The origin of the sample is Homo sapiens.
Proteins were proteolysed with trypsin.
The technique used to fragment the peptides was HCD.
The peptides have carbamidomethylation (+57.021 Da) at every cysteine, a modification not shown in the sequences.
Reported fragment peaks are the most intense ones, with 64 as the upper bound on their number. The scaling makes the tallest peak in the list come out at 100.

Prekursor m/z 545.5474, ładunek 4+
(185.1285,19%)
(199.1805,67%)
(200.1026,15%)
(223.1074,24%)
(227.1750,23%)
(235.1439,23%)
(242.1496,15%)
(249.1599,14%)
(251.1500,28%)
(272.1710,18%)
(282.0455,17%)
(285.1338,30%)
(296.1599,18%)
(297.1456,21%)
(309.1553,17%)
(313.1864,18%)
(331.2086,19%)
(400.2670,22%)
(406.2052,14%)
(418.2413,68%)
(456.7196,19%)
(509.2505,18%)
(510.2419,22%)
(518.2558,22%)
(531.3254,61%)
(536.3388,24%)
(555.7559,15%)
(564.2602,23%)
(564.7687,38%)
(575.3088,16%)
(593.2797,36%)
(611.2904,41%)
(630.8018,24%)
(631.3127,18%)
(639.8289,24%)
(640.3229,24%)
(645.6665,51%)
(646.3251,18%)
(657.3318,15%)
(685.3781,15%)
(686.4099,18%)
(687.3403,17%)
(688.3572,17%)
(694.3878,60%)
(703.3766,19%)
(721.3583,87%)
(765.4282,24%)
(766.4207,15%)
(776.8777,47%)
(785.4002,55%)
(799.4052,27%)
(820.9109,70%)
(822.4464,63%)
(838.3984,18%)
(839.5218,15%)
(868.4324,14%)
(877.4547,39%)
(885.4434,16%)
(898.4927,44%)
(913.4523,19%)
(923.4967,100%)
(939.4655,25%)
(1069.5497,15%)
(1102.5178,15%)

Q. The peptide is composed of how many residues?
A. Residue count: 18.

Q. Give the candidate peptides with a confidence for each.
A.
1) LLQALAQYQ(+0.98)NHLQEQPRK (prob. 85%)
2) LLQALAQYQNHLQ(+0.98)EQPRK (prob. 5%)

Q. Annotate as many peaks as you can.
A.
- a2, 199.1805
- b2, 227.1750
- int LQA, 313.1864
- y3, 400.2670
- y9++, 575.3088
- y10-NH3++, 631.3127
- y10++, 639.8289
- y11++, 721.3583
- y12-NH3++, 776.8777
- y12++, 785.4002
- y13++, 820.9109
- y14-H2O++, 868.4324
- y14++, 877.4547